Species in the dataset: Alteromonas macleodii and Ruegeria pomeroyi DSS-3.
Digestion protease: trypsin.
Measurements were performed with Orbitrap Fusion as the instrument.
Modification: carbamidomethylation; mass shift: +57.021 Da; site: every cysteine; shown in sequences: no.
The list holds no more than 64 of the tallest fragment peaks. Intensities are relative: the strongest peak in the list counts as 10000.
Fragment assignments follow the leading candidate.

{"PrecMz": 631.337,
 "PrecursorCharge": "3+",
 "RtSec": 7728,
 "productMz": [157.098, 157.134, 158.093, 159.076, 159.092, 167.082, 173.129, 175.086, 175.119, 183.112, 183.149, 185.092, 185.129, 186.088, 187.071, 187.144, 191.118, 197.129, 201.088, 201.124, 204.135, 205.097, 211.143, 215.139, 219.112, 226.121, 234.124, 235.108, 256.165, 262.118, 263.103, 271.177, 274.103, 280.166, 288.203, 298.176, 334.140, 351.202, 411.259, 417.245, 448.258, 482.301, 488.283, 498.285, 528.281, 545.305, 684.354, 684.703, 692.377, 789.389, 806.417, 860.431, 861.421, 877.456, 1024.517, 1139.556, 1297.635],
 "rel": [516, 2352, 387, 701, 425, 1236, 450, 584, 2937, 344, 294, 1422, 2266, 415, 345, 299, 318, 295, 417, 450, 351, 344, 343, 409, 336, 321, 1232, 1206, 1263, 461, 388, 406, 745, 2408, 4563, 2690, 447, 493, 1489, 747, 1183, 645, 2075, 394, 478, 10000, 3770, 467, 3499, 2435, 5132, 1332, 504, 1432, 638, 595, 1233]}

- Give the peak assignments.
  157.098 is int. PS-CO; 157.134 is a2; 158.093 is y1-NH3; 159.076 is int. SA; 167.082 is int. PS-H2O; 173.129 is int. SI-CO; 175.119 is y1; 183.112 is int. SI-H2O; 185.092 is int. PS; 185.129 is b2; 186.088 is int. AN; 187.071 is int. AD; 191.118 is int. FA-CO; 201.088 is int. AE; 201.124 is int. SI; 205.097 is int. FG; 219.112 is int. FA; 234.124 is int. NF-CO; 235.108 is int. DF-CO; 262.118 is int. NF; 263.103 is int. DF; 271.177 is y2-NH3; 274.103 is int. SAD; 280.166 is int. PSI-H2O; 288.203 is y2; 298.176 is int. PSI; 334.140 is int. ADF; 351.202 is b4-H2O; 411.259 is int. PSIL; 417.245 is y3; 482.301 is b5; 488.283 is y4; 528.281 is y5-NH3; 545.305 is y5; 692.377 is y6; 789.389 is y7-NH3; 806.417 is y7; 860.431 is y8-NH3; 877.456 is y8; 1024.517 is y9; 1139.556 is y10; 1297.635 is y12

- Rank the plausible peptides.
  {"IAPSILSADFANFGAEIR": "99%"}

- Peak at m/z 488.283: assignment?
  What appears at m/z 488.283 is y4, namely the last 4 residues (AEIR), charge 1+.

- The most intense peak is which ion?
  For m/z 545.305, the assignment is y5: the last 5 residues (GAEIR), charge 1+.

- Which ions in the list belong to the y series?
  y1, y2, y3, y4, y5, y6, y7, y8, y9, y10 and y12.